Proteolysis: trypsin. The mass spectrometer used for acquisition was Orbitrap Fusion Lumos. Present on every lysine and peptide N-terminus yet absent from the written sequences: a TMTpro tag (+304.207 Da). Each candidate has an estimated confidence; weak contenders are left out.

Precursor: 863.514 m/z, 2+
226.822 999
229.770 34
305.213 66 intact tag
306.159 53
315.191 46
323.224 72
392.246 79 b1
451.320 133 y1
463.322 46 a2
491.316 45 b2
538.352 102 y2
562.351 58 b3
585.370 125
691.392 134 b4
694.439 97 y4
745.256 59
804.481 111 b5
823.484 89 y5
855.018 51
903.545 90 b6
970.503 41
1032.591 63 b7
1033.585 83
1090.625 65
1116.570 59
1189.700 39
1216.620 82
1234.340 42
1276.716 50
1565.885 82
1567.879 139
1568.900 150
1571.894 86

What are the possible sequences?
1. SVAELVEGVSK (confidence 99%)